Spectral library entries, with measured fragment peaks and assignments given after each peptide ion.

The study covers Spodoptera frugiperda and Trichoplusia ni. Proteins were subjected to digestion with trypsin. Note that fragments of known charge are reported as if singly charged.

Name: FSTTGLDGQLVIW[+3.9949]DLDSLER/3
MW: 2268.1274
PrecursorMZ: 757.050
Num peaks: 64
110.071 84
120.044 50
120.081 999 imm(F)
129.102 280
130.087 146
133.086 47
136.076 314
146.060 189
147.113 218
158.092 50 y1-NH3+
163.086 50
171.112 50 int(GL)
173.128 77 int(SL-CO)
174.055 330
175.119 695 y1+
183.055 190
185.092 91
185.165 190 int(LV-CO)
186.087 116 int(GQ)
199.181 90
201.123 224 int(SL)
207.113 181 a2+
213.160 101 int(LV)
217.098 119 b2-H2O+
229.118 95 int(LD)
234.123 77
235.108 152 b2+
243.134 47 int(LE)
244.166 72
254.150 48
260.197 118
271.070 99
299.173 80 int(GQL)
301.114 160 int(DGQ)
304.164 161 y2+
318.143 71 b3-H2O+
340.223 77
357.214 134
400.220 179 y3-NH3+
401.178 47
430.241 101
480.246 80
504.279 792 y4+
533.270 70
550.257 86
567.351 61
589.293 85 b6-H2O+
619.306 345 y5+
620.792 48
624.300 140
642.321 87
685.323 102
694.326 299
732.388 656 y6+
739.438 500
749.373 191
847.413 834 y7+
871.394 125
889.404 107 b9-H2O+
907.417 207 b9+
1020.477 408
1037.491 910 y8+
1150.573 876 y9+
1249.646 215 y10+
Estimated probability: 0.90

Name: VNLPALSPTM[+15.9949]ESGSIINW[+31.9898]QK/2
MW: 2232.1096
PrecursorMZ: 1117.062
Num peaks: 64
119.082 135
129.102 102 y1-H2O+
136.076 166
141.102 179 int(PA-CO)
147.113 76 y1+
169.097 685 int(PA)
186.124 90 a2+
197.092 121 b2-NH3+
200.140 64 int(NL-CO)
201.124 94 int(LS)
214.119 999 b2+
226.119 128
228.135 79 int(NL)
248.161 83
254.187 64
256.129 88
258.145 107 y2-NH3+
262.084 224
275.171 72 y2+
282.181 667 int(LPA)
308.159 64
327.167 110
327.203 225 b3+
334.142 92
341.219 83 int(IIN)
346.140 63
351.204 313
367.271 61
369.214 353 int(PALS)
379.197 146
395.266 81 int(LPAL)
396.223 128 int(NLPA)
450.274 70
473.273 918
475.187 66 int(PTM[+15.9949]E)
476.213 147 y3-NH3+
478.268 120 b5-NH3+
493.240 111 y3+
495.294 176 b5+
562.216 64 int(PTM[+15.9949]ES)
580.382 85 a6+
582.324 62
588.299 77
590.252 92 y4-NH3+
607.284 450 y4+
608.379 115 b6+
695.411 88 b7+
703.343 67 y5-NH3+
720.367 362 y5+
807.409 115
833.456 79 y6+
920.488 181 y7+
977.507 180 y8+
1064.538 231 y9+
1193.585 111 y10+
1205.623 70
1276.621 85 y11-CH4SO+
1334.656 66
1457.704 79
1474.717 497 y13-CH4SO+
1538.716 460 y13+
1561.751 236 y14-CH4SO+
1625.751 140 y14+
1906.925 130 y17+
Estimated probability: 0.90